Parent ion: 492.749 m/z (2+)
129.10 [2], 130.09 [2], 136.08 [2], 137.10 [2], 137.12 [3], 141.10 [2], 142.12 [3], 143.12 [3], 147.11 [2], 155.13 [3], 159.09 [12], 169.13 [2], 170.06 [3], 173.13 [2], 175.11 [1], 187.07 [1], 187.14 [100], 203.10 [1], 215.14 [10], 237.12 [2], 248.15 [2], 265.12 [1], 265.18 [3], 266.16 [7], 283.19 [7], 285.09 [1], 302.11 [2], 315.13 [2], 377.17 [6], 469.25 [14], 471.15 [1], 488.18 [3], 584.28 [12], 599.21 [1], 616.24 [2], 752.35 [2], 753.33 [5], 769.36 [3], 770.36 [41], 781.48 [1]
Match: TIWDGEQK(+8), near certain
Modifications: a heavy SILAC label on K8; Monoisotopic mass: 983.4804 Da; Share of listed intensity explained: 84%; Cleavages seen: 5 of 7; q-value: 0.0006; Neutral mass: 983.483 Da; Order not shown by the fragments: T1-I2, G5-E6
Peaks accounted for: y1 (155.13); y2 (283.19); y4 (469.25); y5 (584.28); y6 (770.36); b2 (215.14); y1-H2O (137.12); y2-H2O (265.18); y2-NH3 (266.16); y6-H2O (752.35); y6-NH3 (753.33); y6-NH3++ (377.17); a2 (187.14); int(GE) (187.07); int(GEQ) (315.13); int(WDGE) (488.18); imm. W (159.09)

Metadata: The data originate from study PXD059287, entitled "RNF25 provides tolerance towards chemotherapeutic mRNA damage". Sample species: Homo sapiens. Enzyme: trypsin. Spectra from Q Exactive Plus, fragmentation method HCD.